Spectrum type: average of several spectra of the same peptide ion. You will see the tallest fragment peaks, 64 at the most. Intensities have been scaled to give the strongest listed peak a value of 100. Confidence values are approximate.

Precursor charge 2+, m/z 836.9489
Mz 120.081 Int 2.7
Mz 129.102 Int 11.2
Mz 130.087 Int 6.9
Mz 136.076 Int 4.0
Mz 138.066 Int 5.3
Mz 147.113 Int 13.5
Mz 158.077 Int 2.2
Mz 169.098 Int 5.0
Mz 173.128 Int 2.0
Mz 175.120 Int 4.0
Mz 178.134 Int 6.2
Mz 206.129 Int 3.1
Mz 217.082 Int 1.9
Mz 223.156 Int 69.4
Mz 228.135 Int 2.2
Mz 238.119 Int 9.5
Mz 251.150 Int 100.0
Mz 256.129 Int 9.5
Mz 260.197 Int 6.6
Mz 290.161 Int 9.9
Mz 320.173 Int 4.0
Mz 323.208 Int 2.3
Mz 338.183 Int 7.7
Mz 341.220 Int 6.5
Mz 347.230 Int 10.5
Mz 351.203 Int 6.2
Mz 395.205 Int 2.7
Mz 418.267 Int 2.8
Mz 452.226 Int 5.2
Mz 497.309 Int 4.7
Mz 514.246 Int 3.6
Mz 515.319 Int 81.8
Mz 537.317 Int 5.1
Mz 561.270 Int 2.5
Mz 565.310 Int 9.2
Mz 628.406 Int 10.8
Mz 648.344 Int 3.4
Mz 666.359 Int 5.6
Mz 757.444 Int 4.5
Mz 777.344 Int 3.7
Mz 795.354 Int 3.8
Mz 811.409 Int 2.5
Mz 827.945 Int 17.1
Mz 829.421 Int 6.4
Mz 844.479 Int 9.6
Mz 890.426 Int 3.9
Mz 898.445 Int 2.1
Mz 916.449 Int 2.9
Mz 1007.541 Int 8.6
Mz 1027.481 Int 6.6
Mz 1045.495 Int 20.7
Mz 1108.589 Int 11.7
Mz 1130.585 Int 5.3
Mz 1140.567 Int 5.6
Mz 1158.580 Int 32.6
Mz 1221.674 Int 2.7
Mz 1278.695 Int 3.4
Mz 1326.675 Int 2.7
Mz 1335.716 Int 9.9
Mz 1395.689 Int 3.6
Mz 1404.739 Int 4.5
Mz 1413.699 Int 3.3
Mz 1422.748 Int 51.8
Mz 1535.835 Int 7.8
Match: HLSGGLTYSEIPASIK [99%]
Modified residues: none | Elemental formula: C75H121N19O24 | Calculated mass: 1671.8832 Da | Stretches of unproven order: none
Peak annotations: 147.113 y1, 260.197 y2, 347.230 y3, 418.267 y4, 515.319 y5, 628.406 y6, 757.444 y7, 844.479 y8, 1007.541 y9, 1108.589 y10, 1221.674 y11, 1278.695 y12, 1335.716 y13, 1422.748 y14, 1535.835 y15, 251.150 b2, 338.183 b3, 395.205 b4, 452.226 b5, 565.310 b6, 666.359 b7, 829.421 b8, 916.449 b9, 1045.495 b10, 1158.580 b11, 1326.675 b13, 1413.699 b14, 129.102 y1-H2O, 130.087 y1-NH3, 497.309 y5-H2O, 1404.739 y14-H2O, 320.173 b3-H2O, 648.344 b7-H2O, 811.409 b8-H2O, 898.445 b9-H2O, 1027.481 b10-H2O, 514.246 b10-H2O(2+), 1140.567 b11-H2O, 1395.689 b14-H2O, 223.156 a2, 537.317 a6, 1130.585 a11, 827.945 precursor-H2O(2+), 169.098 int PA, 217.082 int SE, 228.135 int GGL, 238.119 int PAS-H2O, 256.129 int PAS, 136.076 immonium Y

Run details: The analysed material came from Escherichia coli. Fragmentation method: HCD.